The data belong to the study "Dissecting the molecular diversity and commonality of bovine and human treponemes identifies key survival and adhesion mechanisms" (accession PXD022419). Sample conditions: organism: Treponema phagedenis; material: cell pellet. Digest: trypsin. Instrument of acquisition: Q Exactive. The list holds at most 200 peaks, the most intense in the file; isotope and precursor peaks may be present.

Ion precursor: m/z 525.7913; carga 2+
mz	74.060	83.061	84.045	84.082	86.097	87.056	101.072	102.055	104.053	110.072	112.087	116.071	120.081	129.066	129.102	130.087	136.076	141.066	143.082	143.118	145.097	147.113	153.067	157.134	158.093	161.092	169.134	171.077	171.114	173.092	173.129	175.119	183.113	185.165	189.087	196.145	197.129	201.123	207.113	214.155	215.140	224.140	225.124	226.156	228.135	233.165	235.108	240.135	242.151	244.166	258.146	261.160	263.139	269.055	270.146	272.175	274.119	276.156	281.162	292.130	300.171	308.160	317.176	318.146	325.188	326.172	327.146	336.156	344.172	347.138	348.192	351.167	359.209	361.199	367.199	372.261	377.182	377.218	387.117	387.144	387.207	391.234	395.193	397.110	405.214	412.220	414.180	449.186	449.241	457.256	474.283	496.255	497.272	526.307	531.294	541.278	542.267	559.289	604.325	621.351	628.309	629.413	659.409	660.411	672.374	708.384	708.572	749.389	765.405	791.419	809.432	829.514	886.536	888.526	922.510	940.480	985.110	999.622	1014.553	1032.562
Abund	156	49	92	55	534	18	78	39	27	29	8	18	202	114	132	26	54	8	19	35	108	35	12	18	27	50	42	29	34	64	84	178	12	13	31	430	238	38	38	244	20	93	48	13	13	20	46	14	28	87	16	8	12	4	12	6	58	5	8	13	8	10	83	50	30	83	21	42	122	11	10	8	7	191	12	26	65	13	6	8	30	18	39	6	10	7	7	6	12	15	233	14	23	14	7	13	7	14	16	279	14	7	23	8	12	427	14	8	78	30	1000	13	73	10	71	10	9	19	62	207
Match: QITSFIWR
How sure: 99%
Runners-up: -
Mods: none
Theoretical neutral mass: 1049.5658 Da
Precursor mass error: +2.1 ppm
Intensity explained: 63%
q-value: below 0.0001
Observed mass: 1049.568 Da
Residues the ladder does not order: none
What each peak is:
* 74.060 = Imm-T
* 84.045 = Imm-Q-NH3
* 86.097 = Imm-L/I
* 101.072 = a1
* 112.087 = Imm-R-NH3
* 120.081 = Imm-F
* 158.093 = y1-NH3
* 161.092 = internal TS-CO
* 171.077 = internal TS-H2O
* 175.119 = y1
* 189.087 = internal TS
* 197.129 = internal IT-H2O
* 207.113 = internal SF-CO
* 214.155 = a2
* 215.140 = internal IT
* 224.140 = b2-H2O
* 225.124 = b2-NH3
* 233.165 = internal FI-CO
* 235.108 = internal SF
* 242.151 = b2
* 261.160 = internal FI
* 272.175 = internal IW-CO
* 300.171 = internal IW
* 318.146 = internal TSF-H2O
* 325.188 = b3-H2O
* 326.172 = b3-NH3
* 336.156 = internal TSF
* 344.172 = y2-NH3
* 348.192 = internal SFI
* 361.199 = y2
* 412.220 = b4-H2O
* 449.241 = internal ITSF
* 457.256 = y3-NH3
* 474.283 = y3
* 559.289 = b5-H2O
* 604.325 = y4-NH3
* 621.351 = y4
* 672.374 = b6-H2O
* 708.384 = y5
* 791.419 = y6-H2O
* 809.432 = y6
* 922.510 = y7
Likely co-fragmented peptide: TAIGSFLGGLSTVKPK (3+, m/z 525.98): y1 147.113, b2 173.092, y2 244.166, y3 372.261, y6 659.409, y8 829.514, y9 886.536, y10 999.622